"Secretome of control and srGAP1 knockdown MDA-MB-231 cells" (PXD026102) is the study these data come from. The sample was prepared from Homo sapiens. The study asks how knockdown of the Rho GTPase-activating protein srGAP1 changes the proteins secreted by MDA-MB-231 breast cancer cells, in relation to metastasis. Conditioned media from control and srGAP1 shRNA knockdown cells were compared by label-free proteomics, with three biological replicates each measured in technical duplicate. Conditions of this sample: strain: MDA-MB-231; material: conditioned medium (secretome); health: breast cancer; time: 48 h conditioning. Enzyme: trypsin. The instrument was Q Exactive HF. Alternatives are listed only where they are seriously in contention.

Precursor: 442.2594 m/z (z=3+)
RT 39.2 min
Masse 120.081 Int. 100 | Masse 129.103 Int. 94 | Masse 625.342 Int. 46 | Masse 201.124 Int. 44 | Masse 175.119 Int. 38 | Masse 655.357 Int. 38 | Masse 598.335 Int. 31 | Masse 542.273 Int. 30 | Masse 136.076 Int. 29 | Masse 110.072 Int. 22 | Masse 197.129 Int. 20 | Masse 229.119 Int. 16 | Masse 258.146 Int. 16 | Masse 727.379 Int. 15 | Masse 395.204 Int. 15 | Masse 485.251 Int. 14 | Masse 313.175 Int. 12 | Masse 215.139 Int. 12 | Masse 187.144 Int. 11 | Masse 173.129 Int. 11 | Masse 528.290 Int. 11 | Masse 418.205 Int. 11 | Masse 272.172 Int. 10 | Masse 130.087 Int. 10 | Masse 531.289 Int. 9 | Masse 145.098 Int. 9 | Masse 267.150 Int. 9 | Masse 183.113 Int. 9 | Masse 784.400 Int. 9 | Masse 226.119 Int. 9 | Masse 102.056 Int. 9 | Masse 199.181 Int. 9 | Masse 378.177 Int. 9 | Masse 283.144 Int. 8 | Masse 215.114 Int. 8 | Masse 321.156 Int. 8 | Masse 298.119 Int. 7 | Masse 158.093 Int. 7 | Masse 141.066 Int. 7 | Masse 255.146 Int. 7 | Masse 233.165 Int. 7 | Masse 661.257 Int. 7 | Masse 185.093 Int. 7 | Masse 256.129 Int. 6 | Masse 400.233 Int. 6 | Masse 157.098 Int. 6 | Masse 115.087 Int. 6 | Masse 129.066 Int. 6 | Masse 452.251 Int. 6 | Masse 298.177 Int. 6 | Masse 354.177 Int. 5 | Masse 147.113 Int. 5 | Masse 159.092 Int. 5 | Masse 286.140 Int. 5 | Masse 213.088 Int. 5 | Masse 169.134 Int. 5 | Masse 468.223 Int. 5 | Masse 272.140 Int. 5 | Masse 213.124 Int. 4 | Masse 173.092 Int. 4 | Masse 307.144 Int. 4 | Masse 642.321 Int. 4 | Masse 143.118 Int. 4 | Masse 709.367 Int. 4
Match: TATITVLPQQPR
Estimated confidence: secure, 99%
Modified residues: none | Theoretical neutral mass: 1323.7510 Da | Error: +4.0 ppm | Explained intensity: 17% | Backbone bonds with an ion: 6 of 11 | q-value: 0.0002 | Protein: Tyrosine-protein kinase receptor UFO (AXL, P30530) | Organism: Homo sapiens | Precursor neutral mass: 1323.756 Da | Order not fixed by the main ion series: T1-A2, T3-L7
Labelled peaks:
625.342	y5
175.119	y1
313.175	y5 2+
528.290	y4
272.172	y2
145.098	a2
158.093	y1-NH3
255.146	y2-NH3
256.129	b3-H2O
400.233	y3
173.092	b2